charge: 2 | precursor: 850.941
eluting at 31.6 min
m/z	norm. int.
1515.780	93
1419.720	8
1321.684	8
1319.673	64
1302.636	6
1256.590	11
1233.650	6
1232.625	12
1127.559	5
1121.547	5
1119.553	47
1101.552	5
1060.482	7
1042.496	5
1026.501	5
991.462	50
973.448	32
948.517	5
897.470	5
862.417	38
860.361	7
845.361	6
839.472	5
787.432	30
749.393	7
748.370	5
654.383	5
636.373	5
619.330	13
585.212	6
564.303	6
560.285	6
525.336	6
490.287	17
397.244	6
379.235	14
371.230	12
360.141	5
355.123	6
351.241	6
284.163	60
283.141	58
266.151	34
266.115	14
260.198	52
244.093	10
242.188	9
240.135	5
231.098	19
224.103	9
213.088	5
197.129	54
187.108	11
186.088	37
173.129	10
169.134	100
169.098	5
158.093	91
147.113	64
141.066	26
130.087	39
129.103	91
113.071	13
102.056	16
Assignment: NAPVSLKENEETEIK 0.99
Modifications: none; Monoisotopic mass: 1699.8628 Da; Measured neutral mass: 1699.867 Da; Termini: one end was not made by the enzyme
Fragment annotation: 147.113 = y1 | 260.198 = y2 | 490.287 = y4 | 619.330 = y5 | 748.370 = y6 | 862.417 = y7 | 991.462 = y8 | 1119.553 = y9 | 560.285 = y9^2 | 1232.625 = y10 | 1319.673 = y11 | 1515.780 = y13 | 186.088 = b2 | 283.141 = b3 | 839.472 = b8 | 129.103 = y1-18 | 130.087 = y1-17 | 242.188 = y2-18 | 371.230 = y3-18 | 973.448 = y8-18 | 1101.552 = y9-18 | 1302.636 = y11-17 | 749.393 = y13-18^2 | 266.115 = b3-17 | 158.093 = a2 | 169.098 = AP internal | 169.134 = PV-28 internal | 187.108 = VS internal | 197.129 = PV internal | 213.088 = ET-18 internal | 231.098 = ET internal | 244.093 = EN internal | 266.151 = PVS-18 internal | 284.163 = PVS internal | 360.141 = EET internal | 397.244 = PVSL internal | 654.383 = PVSLKE internal | 102.056 = imm. E

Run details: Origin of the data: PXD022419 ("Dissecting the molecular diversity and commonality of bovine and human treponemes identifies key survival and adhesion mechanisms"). Experimental condition: organism: Treponema sp. T19; material: cell pellet. Cleaved with trypsin. Tandem mass spectra were obtained on Q Exactive.